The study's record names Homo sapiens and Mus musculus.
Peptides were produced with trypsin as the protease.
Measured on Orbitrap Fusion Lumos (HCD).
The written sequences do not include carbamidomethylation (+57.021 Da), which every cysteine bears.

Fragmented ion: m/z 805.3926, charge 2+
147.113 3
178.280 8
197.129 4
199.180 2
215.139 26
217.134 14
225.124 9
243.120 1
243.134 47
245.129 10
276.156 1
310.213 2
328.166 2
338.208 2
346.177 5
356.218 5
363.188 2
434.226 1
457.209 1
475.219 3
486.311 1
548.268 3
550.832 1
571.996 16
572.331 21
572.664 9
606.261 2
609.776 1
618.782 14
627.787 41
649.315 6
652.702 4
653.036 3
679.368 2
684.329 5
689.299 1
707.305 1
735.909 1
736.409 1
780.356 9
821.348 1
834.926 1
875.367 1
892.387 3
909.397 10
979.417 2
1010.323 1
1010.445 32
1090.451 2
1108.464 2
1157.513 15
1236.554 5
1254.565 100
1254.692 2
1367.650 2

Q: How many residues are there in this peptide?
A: 14 residues in total.

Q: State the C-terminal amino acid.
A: Lysine, symbol K.

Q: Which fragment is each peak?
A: y1 = 147.113, a2 = 215.139, internal PF-CO = 217.134, b2-H2O = 225.124, b2 = 243.134, internal PF = 245.129, y2 = 276.156, internal PFT-H2O = 328.166, b3-H2O = 338.208, internal PFT = 346.177, b3 = 356.218, y3 = 363.188, y4 = 434.226, internal PFTE = 475.219, y5 = 548.268, internal PFTEM = 606.261, y11-H2O 2+ = 618.782, y11 2+ = 627.787, y6 = 649.315, y12 2+ = 684.329, internal PFTEMT = 707.305, y7 = 780.356, y8 = 909.397, y9 = 1010.445, y10 = 1157.513, y11-H2O = 1236.554, y11 = 1254.565, y12 = 1367.650

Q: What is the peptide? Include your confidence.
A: ELIPFTEMTNASEK
P(correct): 99%

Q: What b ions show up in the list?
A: b2 and b3.

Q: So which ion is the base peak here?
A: The annotation at m/z 1254.565 is y11, which stands for the last 11 residues (PFTEMTNASEK), charge 1+.